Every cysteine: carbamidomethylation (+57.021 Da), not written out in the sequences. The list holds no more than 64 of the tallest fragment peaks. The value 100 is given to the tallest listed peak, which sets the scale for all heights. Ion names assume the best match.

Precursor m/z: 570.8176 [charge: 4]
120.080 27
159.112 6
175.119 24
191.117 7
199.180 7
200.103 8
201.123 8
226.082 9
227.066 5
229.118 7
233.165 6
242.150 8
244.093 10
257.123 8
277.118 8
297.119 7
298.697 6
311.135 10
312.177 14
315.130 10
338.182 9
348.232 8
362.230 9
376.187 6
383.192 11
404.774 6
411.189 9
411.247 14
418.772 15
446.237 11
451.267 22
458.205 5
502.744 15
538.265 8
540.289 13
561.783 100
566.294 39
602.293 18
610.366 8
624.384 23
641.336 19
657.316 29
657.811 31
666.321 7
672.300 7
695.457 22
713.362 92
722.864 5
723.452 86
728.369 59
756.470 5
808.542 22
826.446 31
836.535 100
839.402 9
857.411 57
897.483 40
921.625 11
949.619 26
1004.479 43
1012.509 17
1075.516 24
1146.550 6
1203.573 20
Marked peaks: 175.119 y1 +R, 312.177 y2 +H, 411.247 y3 +V, 540.289 y4 +E, 641.336 y5 +T, 728.369 y6 +S, 857.411 y7 +E, 1004.479 y8 +F, 502.744 y8 2+, 1075.516 y9 +A, 538.265 y9 2+, 1146.550 y10 +A, 1203.573 y11 +G, 602.293 y11 2+, 666.321 y12 2+ +Q, 722.864 y13 2+ +L, 624.384 b6, 723.452 b7 +V, 362.230 b7 2+, 836.535 b8 +L, 418.772 b8 2+, 949.619 b9 +L, 839.402 y7-H2O, 657.316 y12-H2O 2+, 657.811 y12-NH3 2+, 695.457 a7, 808.542 a8, 921.625 a9, 200.103 internal GAA, 201.123 internal EV-CO, 229.118 internal EV, 242.150 internal LQ, 257.123 internal QGA, 277.118 internal FE, 120.080 Imm-F
Hits: {"LGSRPLVLLQGAAFESTEVHR": "very high"}
Chemical formula: C101H166N30O30
Share of listed intensity explained: 61%
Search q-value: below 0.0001
Species: Toxoplasma gondii
Measured neutral mass: 2279.241 Da

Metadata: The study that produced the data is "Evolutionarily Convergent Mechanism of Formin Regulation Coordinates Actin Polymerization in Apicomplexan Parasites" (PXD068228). The origin of the sample is Toxoplasma gondii ME49. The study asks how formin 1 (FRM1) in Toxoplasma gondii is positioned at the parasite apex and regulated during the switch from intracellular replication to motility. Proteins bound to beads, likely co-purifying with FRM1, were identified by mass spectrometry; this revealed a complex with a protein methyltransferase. Sample conditions: strain: ME49; extract: in-gel tryptic digest. Digestion: trypsin. Acquisition instrument: Orbitrap Eclipse.